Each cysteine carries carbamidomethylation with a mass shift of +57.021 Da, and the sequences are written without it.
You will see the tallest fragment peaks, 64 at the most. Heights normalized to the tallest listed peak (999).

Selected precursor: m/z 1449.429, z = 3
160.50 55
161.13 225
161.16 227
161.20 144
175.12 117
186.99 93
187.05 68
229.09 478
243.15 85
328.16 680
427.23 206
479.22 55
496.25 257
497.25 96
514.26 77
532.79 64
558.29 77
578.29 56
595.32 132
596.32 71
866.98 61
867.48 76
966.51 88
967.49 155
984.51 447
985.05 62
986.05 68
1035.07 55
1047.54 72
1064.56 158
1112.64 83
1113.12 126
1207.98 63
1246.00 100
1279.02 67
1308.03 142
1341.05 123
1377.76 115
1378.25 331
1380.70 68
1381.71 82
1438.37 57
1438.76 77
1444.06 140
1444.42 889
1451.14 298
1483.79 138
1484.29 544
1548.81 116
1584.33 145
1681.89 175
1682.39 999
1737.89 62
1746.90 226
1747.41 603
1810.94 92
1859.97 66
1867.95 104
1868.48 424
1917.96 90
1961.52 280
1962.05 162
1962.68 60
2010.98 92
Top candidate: NNVVSVNKEPVAEPDIMATNGVVHVITNVLQPPANRPQER
How sure: 90%
Calculated monoisotopic mass: 4345.2601 Da | Explained intensity: 33% | Bond coverage: 11 of 39 | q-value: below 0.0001 | Species: Homo sapiens | Measured neutral mass: 4345.265 Da | Stretches of unproven order: V6-E9, P10-E13, P14-D15, I16-V23, H24-V25, I26-Q31, P32-E39
Peak labels: [(175.12, "y1"), (229.09, "b2"), (328.16, "b3"), (427.23, "b4"), (496.25, "b5-H2O"), (514.26, "b5"), (532.79, "y9^2"), (595.32, "b6-H2O"), (866.98, "y15^2"), (867.48, "y15^2 13C"), (966.51, "b9-H2O"), (984.51, "b9"), (985.05, "y17^2"), (1047.54, "y9-NH3"), (1064.56, "y9"), (1377.76, "y25^2"), (1378.25, "y25^2 13C"), (1483.79, "y27^2"), (1681.89, "y31^2"), (1737.89, "y32-NH3^2")]

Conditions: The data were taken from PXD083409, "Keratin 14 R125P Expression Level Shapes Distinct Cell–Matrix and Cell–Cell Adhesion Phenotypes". organism=Homo sapiens. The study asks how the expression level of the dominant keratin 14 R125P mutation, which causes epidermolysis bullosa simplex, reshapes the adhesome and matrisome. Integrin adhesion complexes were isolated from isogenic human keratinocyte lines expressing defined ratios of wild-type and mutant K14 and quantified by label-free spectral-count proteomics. Sample details: material: integrin adhesion complexes from keratinocytes; time: 72 h culture; extract: DTBP-crosslinked integrin adhesion complex isolation, in-gel trypsin digestion. The digest was prepared with trypsin. Mass spectrometer: Q Exactive HF.